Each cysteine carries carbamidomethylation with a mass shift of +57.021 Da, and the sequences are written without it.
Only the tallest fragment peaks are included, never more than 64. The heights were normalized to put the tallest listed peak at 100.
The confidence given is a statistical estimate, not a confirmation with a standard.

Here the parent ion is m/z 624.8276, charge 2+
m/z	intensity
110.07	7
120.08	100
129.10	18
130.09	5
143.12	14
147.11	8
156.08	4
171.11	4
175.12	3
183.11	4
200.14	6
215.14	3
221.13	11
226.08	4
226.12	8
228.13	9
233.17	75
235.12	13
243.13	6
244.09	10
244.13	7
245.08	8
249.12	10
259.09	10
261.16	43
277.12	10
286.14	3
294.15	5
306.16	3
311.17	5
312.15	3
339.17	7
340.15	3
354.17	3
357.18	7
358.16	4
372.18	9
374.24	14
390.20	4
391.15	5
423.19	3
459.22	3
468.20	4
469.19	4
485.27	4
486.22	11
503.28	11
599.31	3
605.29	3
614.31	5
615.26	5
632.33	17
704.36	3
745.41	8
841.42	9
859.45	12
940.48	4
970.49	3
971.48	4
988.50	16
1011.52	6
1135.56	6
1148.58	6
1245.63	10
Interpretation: LFENIEELNK (99%)
Modifications: none
Explained intensity: 74%
Bond coverage: 9 of 9
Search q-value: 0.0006
Residues whose order the peaks leave open: none
Peaks accounted for: 120.08 immonium F, 129.10 y1-H2O, 130.09 y1-NH3, 147.11 y1, 200.14 int. NI-CO, 215.14 int. IE-CO, 226.08 int. EN-H2O, 228.13 int. NI, 233.17 a2, 243.13 int. IE, 244.09 int. EN, 244.13 y2-NH3, 249.12 int. FE-CO, 259.09 int. EE, 261.16 b2, 277.12 int. FE, 339.17 int. ENI-H2O, 354.17 int. IEE-H2O, 357.18 int. ENI, 372.18 int. IEE, 374.24 y3, 390.20 b3, 485.27 y4-H2O, 486.22 int. ENIE, 503.28 y4, 614.31 y5-H2O, 632.33 y5, 745.41 y6, 859.45 y7, 970.49 b8-H2O, 971.48 b8-NH3, 988.50 b8, 1135.56 y9

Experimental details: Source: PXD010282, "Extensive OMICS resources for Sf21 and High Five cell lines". The study's record names Spodoptera frugiperda and Trichoplusia ni. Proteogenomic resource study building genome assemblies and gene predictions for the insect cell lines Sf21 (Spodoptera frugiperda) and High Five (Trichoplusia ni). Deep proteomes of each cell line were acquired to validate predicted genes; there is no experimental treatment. Conditions of this sample: strain: Sf21; material: cells; extract: tryptic peptides, high pH reversed-phase prefractionated; method: MaxQuant Andromeda peak list, HCD FTMS. The peptides result from digestion with trypsin. These are deconvoluted peaks, so an ion of higher charge, the precursor included, can appear at its 1+ m/z.